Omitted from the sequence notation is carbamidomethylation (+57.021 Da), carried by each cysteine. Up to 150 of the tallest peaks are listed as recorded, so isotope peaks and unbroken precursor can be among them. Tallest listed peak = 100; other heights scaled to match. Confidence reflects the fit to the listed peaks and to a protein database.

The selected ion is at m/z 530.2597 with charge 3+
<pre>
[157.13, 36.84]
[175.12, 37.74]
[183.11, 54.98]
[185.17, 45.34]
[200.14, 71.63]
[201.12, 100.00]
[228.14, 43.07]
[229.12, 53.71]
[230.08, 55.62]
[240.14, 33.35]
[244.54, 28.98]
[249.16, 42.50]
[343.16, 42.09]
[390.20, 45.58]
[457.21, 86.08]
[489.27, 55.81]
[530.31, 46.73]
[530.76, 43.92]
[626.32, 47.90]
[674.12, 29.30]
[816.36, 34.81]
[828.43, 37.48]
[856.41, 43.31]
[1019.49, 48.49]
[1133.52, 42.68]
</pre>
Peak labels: y3 (390.20); y4 (489.27); y5 (626.32); y7 (856.41); y8 (1019.49); y9 (1133.52); b2 (229.12); b3 (343.16); a2 (201.12); internal-NI-CO (200.14); internal-NI (228.14); internal-DN (230.08)
Candidate peptides:
- LDNINYTEHVNEK (high, 99%)
Elemental formula: C68H105N19O25
Calculated monoisotopic mass: 1587.7529 Da
Cleavages seen: 8 of 12
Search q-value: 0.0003
Neutral mass: 1587.757 Da

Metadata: The sample: organism: Plasmodium falciparum; strain: NF54; extract: streptavidin pull-down of biotinylated proteins; method: nanoLC-MS/MS Orbitrap Exploris 480 DDA positive mode. The protease here was trypsin. Tandem mass spectra were obtained by HCD.